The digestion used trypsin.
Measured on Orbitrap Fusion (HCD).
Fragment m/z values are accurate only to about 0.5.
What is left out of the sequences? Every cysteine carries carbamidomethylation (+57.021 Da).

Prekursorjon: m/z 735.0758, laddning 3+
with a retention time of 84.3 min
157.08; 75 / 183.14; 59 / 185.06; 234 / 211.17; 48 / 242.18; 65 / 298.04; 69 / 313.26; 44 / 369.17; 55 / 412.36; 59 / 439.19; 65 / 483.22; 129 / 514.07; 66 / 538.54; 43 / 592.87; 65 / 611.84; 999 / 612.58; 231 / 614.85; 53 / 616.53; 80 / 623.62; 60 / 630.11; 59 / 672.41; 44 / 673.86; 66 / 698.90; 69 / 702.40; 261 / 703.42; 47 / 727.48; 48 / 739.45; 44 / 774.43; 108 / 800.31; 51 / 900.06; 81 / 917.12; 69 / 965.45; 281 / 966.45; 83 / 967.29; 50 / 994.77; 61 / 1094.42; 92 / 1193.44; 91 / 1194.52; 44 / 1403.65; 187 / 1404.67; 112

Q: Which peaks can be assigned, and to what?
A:
m/z 369.17: y3+
m/z 185.06: y3++
m/z 965.45: y8+
m/z 1094.42: y9+
m/z 242.18: b3+
m/z 313.26: b4+
m/z 483.22: b6+
m/z 739.45: a9+
m/z 611.84: y16+++ or y10++

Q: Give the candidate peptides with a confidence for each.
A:
1. AGLAGLGRAGREERPLTEPPR - 99%

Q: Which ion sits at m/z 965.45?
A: mz=965.45; ion=y8+; description=the last 8 residues (RPLTEPPR), charge 1+

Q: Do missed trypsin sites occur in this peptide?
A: 2, after R8 and R11.

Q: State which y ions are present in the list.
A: y3, y8 and y9.